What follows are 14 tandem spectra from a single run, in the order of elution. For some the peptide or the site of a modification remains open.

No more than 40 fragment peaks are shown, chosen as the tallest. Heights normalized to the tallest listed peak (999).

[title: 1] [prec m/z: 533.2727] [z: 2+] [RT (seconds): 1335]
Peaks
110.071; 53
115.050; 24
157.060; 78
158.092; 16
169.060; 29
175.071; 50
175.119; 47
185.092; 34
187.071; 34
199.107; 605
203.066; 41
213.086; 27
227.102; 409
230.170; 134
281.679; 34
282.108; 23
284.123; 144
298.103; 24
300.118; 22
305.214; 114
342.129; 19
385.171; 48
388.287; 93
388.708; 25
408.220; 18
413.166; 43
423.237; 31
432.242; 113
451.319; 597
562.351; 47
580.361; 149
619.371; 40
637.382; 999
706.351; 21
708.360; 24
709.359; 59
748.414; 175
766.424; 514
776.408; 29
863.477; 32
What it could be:
1) SDPEGEK[TMTpro] - firm
Peak labels: 169.060 (int EG-H2O), 175.071 (a2+), 185.092 (int DP-CO), 187.071 (int EG), 199.107 (int PE-CO), 203.066 (b2+), 213.086 (int DP), 227.102 (int PE), 282.108 (b3-H2O+), 284.123 (int PEG), 300.118 (b3+), 305.214 (cleaved tag), 342.129 (int DPE), 413.166 (int PEGE), 423.237 (y5-H2O++), 432.242 (y5++), 451.319 (y1+), 562.351 (y2-H2O+), 580.361 (y2+), 619.371 (y3-H2O+), 637.382 (y3+), 748.414 (y4-H2O+), 766.424 (y4+), 863.477 (y5+)

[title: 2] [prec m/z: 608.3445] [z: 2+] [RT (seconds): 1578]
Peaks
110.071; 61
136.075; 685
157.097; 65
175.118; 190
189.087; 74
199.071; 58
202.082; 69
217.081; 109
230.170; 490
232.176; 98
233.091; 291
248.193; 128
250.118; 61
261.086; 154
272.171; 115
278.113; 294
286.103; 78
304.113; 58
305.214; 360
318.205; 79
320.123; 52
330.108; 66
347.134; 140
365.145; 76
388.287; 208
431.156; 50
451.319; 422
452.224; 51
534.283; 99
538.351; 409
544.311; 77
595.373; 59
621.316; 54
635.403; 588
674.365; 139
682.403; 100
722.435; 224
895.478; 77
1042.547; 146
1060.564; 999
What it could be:
1) [TMTpro]-GGN[Deamidated]GSSK[TMTpro] - tentative
Peak labels: 305.214 (cleaved tag), 451.319 (y1+), 534.283 (b3+), 538.351 (y2+), 682.403 (y4+)

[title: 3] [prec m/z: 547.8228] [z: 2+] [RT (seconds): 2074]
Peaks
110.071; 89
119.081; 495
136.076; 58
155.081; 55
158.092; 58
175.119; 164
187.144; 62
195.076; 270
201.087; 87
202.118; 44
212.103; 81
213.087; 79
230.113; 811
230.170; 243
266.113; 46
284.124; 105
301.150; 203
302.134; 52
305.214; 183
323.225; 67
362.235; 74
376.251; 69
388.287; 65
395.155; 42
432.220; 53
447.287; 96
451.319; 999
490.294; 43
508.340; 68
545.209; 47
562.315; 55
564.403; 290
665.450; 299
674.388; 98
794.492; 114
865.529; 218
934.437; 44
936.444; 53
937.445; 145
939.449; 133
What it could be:
1) TQAETIK[TMTpro] - firm
Peak labels: 201.087 (int AE), 202.118 (a2+), 212.103 (b2-H2O+), 213.087 (b2-NH3+), 230.113 (b2+), 284.124 (b3-NH3+), 301.150 (b3+), 302.134 (int AET), 305.214 (cleaved tag), 451.319 (y1+), 564.403 (y2+), 665.450 (y3+), 794.492 (y4+), 865.529 (y5+)

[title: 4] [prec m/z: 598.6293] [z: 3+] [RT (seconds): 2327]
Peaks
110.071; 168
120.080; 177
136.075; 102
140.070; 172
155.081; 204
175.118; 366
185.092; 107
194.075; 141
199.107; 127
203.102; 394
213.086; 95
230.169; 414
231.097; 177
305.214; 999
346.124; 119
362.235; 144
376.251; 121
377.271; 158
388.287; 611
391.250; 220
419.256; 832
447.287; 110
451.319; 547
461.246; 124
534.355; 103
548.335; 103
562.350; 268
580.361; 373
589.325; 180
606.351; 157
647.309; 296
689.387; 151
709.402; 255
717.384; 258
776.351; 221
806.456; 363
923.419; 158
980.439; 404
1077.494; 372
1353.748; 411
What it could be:
1) [TMTpro]-GGP[Oxidation]GQPGFEGEQGTR - fair
Peak labels: 120.080 (imm. F), 175.118 (y1+), 305.214 (cleaved tag), 362.235 (b1+), 419.256 (b2+), 461.246 (y4+), 589.325 (b4+), 647.309 (y6+), 689.387 (a5+), 717.384 (b5+), 776.351 (y7+), 923.419 (y8+), 980.439 (y9+), 1077.494 (y10+)

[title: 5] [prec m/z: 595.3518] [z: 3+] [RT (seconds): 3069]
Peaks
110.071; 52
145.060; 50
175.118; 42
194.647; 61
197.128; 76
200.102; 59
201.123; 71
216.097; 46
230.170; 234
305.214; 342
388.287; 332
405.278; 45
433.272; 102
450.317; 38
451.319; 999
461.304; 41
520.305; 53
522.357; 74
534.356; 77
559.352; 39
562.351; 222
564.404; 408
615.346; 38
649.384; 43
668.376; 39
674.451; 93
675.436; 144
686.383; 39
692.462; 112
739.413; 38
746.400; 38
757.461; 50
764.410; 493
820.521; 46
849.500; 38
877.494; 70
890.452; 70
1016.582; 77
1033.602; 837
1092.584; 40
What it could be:
1) K[TMTpro]ESDLSGAQIK[TMTpro] - good
Peak labels: 145.060 (int SG), 200.102 (int AQ), 201.123 (int LS), 216.097 (int SGA), 305.214 (cleaved tag), 451.319 (y1+), 534.356 (a2+), 562.351 (b2+), 564.404 (y2+), 649.384 (b3+), 674.451 (y3-H2O+), 675.436 (y3-NH3+), 692.462 (y3+), 746.400 (b4-H2O+), 764.410 (b4+), 820.521 (y5+), 849.500 (a5+), 877.494 (b5+), 1092.584 (b8+)

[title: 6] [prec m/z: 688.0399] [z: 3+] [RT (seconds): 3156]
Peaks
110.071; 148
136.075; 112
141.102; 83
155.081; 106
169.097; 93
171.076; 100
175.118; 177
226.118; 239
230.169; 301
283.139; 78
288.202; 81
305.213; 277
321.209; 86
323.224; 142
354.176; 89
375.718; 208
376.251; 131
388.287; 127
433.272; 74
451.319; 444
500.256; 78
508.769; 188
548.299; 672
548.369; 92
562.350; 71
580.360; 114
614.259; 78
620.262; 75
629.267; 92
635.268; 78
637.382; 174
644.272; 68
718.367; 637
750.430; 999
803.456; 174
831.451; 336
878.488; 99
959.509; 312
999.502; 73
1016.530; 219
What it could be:
1) [TMTpro]-AGDP[Oxidation]GLQGPAGAP[Oxidation]GEK[TMTpro] - fair
Peak labels: 141.102 (int PA-CO), 155.081 (int GP), 169.097 (int PA), 171.076 (int P[Oxidation]G), 226.118 (int GPA), 283.139 (int QGP), 305.213 (cleaved tag), 354.176 (int QGPA), 375.718 (y4++), 376.251 (b1+), 433.272 (b2+), 451.319 (y1+), 548.299 (b3+), 562.350 (y2-H2O+), 580.360 (y2+), 637.382 (y3+), 718.367 (b5+), 750.430 (y4+), 803.456 (y5-H2O+), 831.451 (b6+), 878.488 (y6+), 959.509 (b7+), 999.502 (b8-NH3+), 1016.530 (b8+)

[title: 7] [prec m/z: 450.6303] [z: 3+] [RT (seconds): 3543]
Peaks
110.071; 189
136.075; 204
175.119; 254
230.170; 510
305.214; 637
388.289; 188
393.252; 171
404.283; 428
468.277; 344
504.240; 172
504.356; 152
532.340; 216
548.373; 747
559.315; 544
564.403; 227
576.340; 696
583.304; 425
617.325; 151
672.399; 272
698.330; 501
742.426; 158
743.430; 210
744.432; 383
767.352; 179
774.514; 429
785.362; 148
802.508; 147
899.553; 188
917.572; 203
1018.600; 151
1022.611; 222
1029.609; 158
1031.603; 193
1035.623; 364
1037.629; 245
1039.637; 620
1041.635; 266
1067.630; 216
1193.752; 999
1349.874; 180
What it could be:
1) [TMTpro]-KQAGIPK[TMTpro] - speculative
2) K[TMTpro]QAGIPK[TMTpro] - speculative
The site of the modification is ambiguous.
Peak labels for the leading candidate: 305.214 (cleaved tag), 393.252 (b5-NH3++), 548.373 (y2+), 672.399 (b4-NH3+), 774.514 (a5+), 802.508 (b5+), 899.553 (b6+), 917.572 (y6+), 1349.874 (prec+)

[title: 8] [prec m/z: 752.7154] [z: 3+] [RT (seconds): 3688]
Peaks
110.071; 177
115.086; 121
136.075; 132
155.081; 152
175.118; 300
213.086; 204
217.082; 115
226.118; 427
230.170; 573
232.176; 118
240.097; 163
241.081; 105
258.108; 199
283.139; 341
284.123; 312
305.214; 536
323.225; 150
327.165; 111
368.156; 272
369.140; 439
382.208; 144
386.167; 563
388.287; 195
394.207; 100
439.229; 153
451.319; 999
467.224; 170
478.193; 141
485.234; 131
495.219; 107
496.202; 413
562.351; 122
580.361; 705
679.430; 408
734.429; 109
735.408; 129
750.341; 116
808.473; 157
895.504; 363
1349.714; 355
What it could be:
1) QEQVPGEPDPQGVSEVEK[TMTpro] - good
Peak labels: 155.081 (int PG), 213.086 (int PD), 217.082 (int SE), 226.118 (int PQ), 240.097 (b2-H2O+), 241.081 (b2-NH3+), 258.108 (b2+), 283.139 (int PQG), 284.123 (int PGE), 305.214 (cleaved tag), 368.156 (b3-H2O+), 369.140 (b3-NH3+), 382.208 (int QVPG), 386.167 (b3+), 451.319 (y1+), 467.224 (b4-H2O+), 485.234 (b4+), 495.219 (int PDPQG), 496.202 (int PGEPD), 562.351 (y2-H2O+), 580.361 (y2+), 679.430 (y3+), 750.341 (b7-H2O+), 808.473 (y4+), 895.504 (y5+)

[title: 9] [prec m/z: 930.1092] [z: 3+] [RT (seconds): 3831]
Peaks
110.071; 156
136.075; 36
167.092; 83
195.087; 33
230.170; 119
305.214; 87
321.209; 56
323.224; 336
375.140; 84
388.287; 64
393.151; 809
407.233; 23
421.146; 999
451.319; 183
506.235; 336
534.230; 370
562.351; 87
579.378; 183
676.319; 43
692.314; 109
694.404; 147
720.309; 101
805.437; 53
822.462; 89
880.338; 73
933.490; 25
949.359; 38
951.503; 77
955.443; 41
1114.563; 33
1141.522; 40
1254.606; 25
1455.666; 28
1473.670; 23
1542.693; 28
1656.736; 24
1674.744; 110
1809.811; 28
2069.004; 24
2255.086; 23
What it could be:
1) [TMTpro]-Q[Ammonia-loss]DGHLWC[Carbamidomethyl]STTSNYEQDQK[TMTpro] - speculative
Peak labels: 110.071 (imm. H), 136.075 (imm. Y), 305.214 (cleaved tag), 451.319 (y1+), 562.351 (y2-NH3+), 579.378 (y2+), 694.404 (y3+), 805.437 (y4-NH3+), 822.462 (y4+), 933.490 (y5-H2O+), 951.503 (y5+), 1114.563 (y6+), 1455.666 (b10-H2O+), 1473.670 (b10+), 1542.693 (b11-H2O+), 1656.736 (b12-H2O+), 1674.744 (b12+)

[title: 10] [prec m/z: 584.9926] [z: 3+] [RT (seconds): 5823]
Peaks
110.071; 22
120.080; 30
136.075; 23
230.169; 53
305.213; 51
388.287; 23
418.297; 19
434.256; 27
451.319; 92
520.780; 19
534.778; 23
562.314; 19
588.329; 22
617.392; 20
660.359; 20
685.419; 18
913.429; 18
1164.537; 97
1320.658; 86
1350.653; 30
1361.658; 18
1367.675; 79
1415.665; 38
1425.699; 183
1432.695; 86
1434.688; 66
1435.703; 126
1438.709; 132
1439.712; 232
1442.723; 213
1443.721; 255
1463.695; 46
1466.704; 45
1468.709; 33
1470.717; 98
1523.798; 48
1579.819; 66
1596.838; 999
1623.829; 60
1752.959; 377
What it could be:
1) [TMTpro]-EQILEEFSK[TMTpro] plus a sodium ion in place of a proton (+21.982 Da), site not determined - tentative
Peak labels: 120.080 (imm. F), 305.213 (cleaved tag), 434.256 (b1+), 451.319 (y1+), 562.314 (b2+), 660.359 (y8++), 685.419 (y3+), 1752.959 (prec+)

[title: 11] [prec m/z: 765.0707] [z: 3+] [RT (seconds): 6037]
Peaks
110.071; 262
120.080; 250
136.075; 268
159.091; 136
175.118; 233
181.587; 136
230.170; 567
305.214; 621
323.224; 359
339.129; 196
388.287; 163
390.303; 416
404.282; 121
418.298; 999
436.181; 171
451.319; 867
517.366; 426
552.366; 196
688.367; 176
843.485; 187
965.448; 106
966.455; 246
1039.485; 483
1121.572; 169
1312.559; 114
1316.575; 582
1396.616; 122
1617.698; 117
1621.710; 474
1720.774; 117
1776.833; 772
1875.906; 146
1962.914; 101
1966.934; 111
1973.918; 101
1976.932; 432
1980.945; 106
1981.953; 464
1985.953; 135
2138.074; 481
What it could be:
1) [TMTpro]-IVPEWQDYDQEIK[TMTpro] and a sodium ion in place of a proton (+21.982 Da), position not fixed by the fragments - tentative
Peak labels: 136.075 (imm. Y), 159.091 (imm. W), 305.214 (cleaved tag), 390.303 (a1+), 418.298 (b1+), 451.319 (y1+), 517.366 (b2+), 843.485 (y4+), 1121.572 (y6+), 1776.833 (y11+), 1875.906 (y12+)

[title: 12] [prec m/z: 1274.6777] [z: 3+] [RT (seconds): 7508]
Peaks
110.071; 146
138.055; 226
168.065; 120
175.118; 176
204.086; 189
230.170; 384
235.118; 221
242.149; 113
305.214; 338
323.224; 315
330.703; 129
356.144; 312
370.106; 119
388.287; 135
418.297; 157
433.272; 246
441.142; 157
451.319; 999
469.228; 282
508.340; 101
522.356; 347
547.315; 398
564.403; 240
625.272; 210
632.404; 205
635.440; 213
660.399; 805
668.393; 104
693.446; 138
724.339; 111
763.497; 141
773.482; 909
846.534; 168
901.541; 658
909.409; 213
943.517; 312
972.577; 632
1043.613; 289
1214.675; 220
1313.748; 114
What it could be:
1) [TMTpro]-SIYFQPPSFYVSAQDLPNIEN[Deamidated]GGVAVLTGK[TMTpro] as its M+1 isotope - tentative
2) [TMTpro]-SIYFQPPSFYVSAQDLPN[Deamidated]IENGGVAVLTGK[TMTpro] as its M+1 isotope - speculative
Peak labels for the leading candidate: 305.214 (cleaved tag), 451.319 (y1+), 508.340 (y2+), 668.393 (b3+), 943.517 (b5+)

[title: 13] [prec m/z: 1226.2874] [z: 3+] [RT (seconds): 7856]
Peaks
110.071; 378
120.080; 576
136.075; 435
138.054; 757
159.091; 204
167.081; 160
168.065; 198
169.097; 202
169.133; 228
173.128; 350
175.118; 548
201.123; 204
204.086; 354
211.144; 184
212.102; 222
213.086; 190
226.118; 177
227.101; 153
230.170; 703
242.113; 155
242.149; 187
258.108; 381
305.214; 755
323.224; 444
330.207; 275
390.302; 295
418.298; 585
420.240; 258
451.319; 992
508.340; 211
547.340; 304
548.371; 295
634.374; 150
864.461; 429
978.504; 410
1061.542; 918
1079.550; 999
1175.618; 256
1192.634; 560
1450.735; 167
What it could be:
1) [TMTpro]-LESTENTLQEATSSISLM[Oxidation]TQFEQEVSGLQR - good
Peak labels: 120.080 (imm. F), 175.118 (y1+), 305.214 (cleaved tag), 390.302 (a1+), 418.298 (b1+), 547.340 (b2+), 634.374 (b3+), 864.461 (b5+), 978.504 (b6+), 1061.542 (b7-H2O+), 1079.550 (b7+), 1175.618 (b8-NH3+), 1192.634 (b8+)

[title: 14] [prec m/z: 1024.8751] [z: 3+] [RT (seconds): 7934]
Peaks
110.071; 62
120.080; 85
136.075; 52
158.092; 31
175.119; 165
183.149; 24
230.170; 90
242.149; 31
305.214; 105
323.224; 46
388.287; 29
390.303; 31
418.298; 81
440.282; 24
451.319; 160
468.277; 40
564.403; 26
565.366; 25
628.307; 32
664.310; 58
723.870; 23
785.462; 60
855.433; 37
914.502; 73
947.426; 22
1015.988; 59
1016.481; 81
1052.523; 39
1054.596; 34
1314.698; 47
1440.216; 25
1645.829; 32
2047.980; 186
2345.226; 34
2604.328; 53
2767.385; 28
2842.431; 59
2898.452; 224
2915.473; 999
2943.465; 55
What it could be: unidentified

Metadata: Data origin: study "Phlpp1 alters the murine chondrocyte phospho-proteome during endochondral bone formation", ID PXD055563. Organism(s): Mus musculus. Recorded for this sample: material: chondrocytes; extract: total protein (unenriched); fraction: 12. Cleavage enzyme: trypsin. Which instrument? Orbitrap Fusion Lumos.